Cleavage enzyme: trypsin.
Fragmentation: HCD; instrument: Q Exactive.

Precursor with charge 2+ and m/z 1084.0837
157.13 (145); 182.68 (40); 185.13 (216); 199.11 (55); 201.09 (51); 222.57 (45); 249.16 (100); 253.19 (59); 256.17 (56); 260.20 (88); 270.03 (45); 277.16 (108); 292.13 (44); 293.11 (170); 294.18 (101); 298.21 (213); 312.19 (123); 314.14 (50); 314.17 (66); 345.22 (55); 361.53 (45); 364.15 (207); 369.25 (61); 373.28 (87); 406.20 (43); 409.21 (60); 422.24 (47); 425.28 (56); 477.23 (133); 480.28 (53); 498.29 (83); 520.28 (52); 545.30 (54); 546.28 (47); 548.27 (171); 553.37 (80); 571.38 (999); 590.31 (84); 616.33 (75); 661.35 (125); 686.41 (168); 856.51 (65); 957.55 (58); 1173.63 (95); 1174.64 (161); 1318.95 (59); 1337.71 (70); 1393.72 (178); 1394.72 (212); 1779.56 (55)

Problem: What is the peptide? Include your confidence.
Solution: ALLYEAIGYSETAVDPTLLK, 99%

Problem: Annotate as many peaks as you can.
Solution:
m/z 157.13: a2
m/z 185.13: b2
m/z 199.11: int. PT
m/z 201.09: int. EA
m/z 249.16: int. LY-28
m/z 260.20: y2
m/z 277.16: int. LY
m/z 293.11: int. YE
m/z 294.18: int. PTL-18
m/z 298.21: b3
m/z 312.19: int. PTL
m/z 314.17: int. EAI
m/z 364.15: int. YEA
m/z 373.28: y3
m/z 406.20: int. LYE
m/z 425.28: int. PTLL
m/z 477.23: int. LYEA
m/z 553.37: y5-18
m/z 571.38: y5
m/z 590.31: b5
m/z 661.35: b6
m/z 686.41: y6
m/z 856.51: y8
m/z 1173.63: y11
m/z 1393.72: y13
m/z 1394.72: y13 M+1

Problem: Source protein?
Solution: Intermembrane lipid transfer protein VPS13A (VPS13A, Q96RL7), residues 464 to 483.

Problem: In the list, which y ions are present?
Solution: y2, y3, y5, y6, y8, y11 and y13.

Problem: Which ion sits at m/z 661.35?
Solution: The peak at m/z 661.35 belongs to b6, i.e. the first 6 residues (ALLYEA), charge 1+.